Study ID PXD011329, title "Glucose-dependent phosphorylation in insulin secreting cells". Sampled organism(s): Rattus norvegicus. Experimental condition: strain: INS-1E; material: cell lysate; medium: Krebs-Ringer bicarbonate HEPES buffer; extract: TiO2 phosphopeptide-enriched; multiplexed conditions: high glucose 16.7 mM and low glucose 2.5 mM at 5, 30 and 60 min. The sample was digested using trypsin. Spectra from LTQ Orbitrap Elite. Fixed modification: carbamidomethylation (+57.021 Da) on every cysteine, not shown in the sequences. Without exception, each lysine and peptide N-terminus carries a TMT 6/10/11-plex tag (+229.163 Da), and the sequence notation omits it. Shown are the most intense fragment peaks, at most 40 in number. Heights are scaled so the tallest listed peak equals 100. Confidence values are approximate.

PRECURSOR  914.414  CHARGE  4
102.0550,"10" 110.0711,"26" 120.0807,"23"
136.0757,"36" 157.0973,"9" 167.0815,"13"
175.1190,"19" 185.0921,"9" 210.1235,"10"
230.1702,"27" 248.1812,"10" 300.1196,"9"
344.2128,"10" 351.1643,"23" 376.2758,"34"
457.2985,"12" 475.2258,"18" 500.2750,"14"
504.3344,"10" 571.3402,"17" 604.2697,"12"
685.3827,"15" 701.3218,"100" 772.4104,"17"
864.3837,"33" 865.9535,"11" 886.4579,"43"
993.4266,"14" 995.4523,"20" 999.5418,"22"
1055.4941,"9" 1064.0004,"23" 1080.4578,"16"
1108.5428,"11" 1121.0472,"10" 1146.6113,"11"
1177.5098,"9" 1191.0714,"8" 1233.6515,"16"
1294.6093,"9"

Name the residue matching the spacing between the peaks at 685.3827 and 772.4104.
Spacing 87.0277 -> serine (S), residue mass 87.0320.

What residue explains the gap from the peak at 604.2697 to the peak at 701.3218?
The gap equals 97.0521 and corresponds to proline (P), which has a residue mass of 97.0528.

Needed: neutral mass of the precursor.
Neutral mass = 4 × (m/z − 1.00728) = 3653.627 Da.

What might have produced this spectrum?
NLNNSNLFSPVNHDSEDLAS(ph)PSEYPENGER
ID confidence: 95%

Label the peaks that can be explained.
imm(E) 102.0550, imm(H) 110.0711, imm(F) 120.0807, imm(Y) 136.0757, int SP-28 157.0973, int SP-18 167.0815, y1 175.1190, int SP 185.0921, whole tag 230.1702, b1 344.2128, y6^2 351.1643, b2 457.2985, y4 475.2258, b3 571.3402, y5 604.2697, b4 685.3827, y6 701.3218, b5 772.4104, y7 864.3837, b6 886.4579, y8 993.4266, b7 999.5418, b17-17^2 1055.4941, b17^2 1064.0004, y9 1080.4578, b8 1146.6113, y10 1177.5098, b9 1233.6515

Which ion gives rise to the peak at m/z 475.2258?
Peak m/z 475.2258 -> y4: the last 4 residues (NGER), charge 1+.